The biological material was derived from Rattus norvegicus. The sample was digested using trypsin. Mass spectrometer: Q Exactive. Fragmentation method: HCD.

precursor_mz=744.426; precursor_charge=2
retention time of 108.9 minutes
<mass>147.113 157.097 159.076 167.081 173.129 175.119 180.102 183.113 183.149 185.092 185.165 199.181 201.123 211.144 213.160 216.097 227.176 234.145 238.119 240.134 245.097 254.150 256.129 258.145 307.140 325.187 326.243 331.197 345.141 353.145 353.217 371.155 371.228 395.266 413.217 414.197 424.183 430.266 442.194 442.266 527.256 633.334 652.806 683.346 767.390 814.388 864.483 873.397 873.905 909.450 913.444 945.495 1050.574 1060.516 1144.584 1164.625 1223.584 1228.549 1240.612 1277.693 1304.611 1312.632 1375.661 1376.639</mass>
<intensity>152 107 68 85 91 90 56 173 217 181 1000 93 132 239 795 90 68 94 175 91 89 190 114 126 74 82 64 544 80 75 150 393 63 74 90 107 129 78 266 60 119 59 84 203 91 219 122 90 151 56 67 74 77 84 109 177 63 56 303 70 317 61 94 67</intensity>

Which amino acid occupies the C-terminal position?
Lysine, K.

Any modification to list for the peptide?
No modifications to list.

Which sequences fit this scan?
LPINSVYTGIVPSK
Confidence: near certain

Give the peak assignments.
147.113 -> y1 | 234.145 -> y2 | 331.197 -> y3 | 430.266 -> y4 | 864.483 -> y8 | 1050.574 -> y10 | 1164.625 -> y11 | 211.144 -> b2 | 945.495 -> b9 | 183.149 -> a2

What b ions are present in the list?
b2 and b9.

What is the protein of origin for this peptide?
Mitochondrial antiviral-signaling protein (Mavs, Q66HG9), residues 329 to 342.

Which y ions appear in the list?
y1, y2, y3, y4, y8, y10 and y11.